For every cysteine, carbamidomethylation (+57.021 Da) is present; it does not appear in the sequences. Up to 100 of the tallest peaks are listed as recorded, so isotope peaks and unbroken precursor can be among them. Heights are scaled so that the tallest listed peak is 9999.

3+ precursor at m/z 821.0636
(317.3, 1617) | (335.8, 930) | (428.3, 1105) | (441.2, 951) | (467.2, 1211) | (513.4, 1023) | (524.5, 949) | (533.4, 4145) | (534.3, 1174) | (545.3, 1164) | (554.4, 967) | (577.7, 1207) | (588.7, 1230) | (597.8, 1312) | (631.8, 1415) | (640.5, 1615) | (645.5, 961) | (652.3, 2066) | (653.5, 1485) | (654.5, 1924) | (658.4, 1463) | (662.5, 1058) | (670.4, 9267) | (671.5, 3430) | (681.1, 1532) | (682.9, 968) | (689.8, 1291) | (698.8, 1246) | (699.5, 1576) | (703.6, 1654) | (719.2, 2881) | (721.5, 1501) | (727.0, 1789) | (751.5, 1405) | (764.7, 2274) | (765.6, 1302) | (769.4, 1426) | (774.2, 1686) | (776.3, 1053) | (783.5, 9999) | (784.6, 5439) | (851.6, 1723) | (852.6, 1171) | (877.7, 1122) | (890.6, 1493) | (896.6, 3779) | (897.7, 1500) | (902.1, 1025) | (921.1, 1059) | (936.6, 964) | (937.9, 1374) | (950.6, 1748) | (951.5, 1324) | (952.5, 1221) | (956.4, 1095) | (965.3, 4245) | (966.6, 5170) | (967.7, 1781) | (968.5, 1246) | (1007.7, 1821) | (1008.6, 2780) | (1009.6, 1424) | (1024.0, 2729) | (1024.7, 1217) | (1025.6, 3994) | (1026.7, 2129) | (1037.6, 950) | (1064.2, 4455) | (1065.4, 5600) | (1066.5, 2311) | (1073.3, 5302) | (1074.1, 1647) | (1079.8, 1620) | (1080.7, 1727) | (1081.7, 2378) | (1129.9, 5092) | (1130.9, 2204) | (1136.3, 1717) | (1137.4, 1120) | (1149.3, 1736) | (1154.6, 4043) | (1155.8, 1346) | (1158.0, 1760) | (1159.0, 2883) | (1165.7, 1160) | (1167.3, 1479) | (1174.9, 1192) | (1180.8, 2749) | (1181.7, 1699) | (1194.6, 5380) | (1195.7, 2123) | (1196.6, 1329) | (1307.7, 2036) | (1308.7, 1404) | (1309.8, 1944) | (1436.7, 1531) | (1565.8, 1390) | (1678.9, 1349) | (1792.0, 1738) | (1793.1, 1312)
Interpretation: LGEDSRYEDEIEELLHSELGK - 0.99
Intensity explained: 59%
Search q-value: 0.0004
Protein: Lon protease (lon, Q600B5)
Fragment annotation:
317.3 y3 +LGK
533.4 y5 +SE
670.4 y6 +H
335.8 y6^2
783.5 y7 +L
896.6 y8 +L
1025.6 y9 +E
513.4 y9^2
1154.6 y10 +E
698.8 y12^2 +EI
1024.0 y17^2
1081.7 y18^2 +D
1174.9 y20^2 +GE
658.4 b6
950.6 b8 +YE
1065.4 b9 +D
1194.6 b10 +E
597.8 b10^2
1307.7 b11 +I
654.5 b11^2
1436.7 b12 +E
719.2 b12^2
1565.8 b13 +E
1678.9 b14 +L
1792.0 b15 +L
965.3 b16^2 +H
1073.3 b18^2 +SE
1129.9 b19^2 +L
428.3 y4-H2O
645.5 b11-H2O^2
1064.2 b18-H2O^2
1037.6 a9
1008.6 b17^2 or y9-NH3
534.3 y5 isotope
671.5 y6 isotope
784.6 y7 isotope
897.7 y8 isotope
951.5 b8 isotope
1026.7 y9 isotope
1066.5 b9 isotope
1155.8 y10 isotope
1195.7 b10 isotope
1308.7 b11 isotope
1793.1 b15 isotope

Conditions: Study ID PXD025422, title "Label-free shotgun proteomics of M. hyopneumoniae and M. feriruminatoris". Species listed for the study: Mesomycoplasma hyopneumoniae 232 and Mycoplasma feriruminatoris. Sample details: strain: 232; material: cells; medium: Hayflick medium without glucose with 0.5% sodium pyruvate; time: 48 h growth. Protein digestion was performed with trypsin. The mass spectrometer used was LTQ Orbitrap Velos, with CID as the fragmentation method. Fragment tolerance: 0.5 m/z.